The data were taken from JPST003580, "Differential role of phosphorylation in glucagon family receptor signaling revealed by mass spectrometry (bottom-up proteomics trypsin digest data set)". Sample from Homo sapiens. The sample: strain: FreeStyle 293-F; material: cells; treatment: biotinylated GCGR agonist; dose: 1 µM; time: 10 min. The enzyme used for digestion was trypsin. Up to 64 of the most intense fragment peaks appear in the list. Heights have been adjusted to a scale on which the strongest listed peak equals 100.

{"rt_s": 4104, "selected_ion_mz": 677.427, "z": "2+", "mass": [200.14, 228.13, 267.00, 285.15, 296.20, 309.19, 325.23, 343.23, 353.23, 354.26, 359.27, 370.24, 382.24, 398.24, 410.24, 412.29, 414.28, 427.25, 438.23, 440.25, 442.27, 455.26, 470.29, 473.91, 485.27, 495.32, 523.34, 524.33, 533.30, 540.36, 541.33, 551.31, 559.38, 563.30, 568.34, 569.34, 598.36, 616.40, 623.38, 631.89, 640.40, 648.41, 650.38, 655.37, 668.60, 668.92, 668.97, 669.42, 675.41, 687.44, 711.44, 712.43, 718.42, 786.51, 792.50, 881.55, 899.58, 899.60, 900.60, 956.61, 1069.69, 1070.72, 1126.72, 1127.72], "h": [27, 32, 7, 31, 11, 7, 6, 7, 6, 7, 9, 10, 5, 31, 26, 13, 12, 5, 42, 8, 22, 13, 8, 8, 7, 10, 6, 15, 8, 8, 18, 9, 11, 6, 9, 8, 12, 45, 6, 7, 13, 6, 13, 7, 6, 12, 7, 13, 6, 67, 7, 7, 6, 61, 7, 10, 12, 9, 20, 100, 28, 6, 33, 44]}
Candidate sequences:
#1 [Carbamidomethyl]-GLGLGIVAGSLLVK - favoured
Measured neutral mass: 1352.839 Da
Interpreted peaks:
228.13	b2
285.15	b3
359.27	y3
370.24	a4
398.24	b4
455.26	b5
470.29	y10-NH3++
559.38	y5
568.34	b6
616.40	y6
668.92	p-NH3++
669.42	y7-H2O
687.44	y7
786.51	y8
899.58	y9
956.61	y10
1069.69	y11
1126.72	y12
1127.72	y12 M+1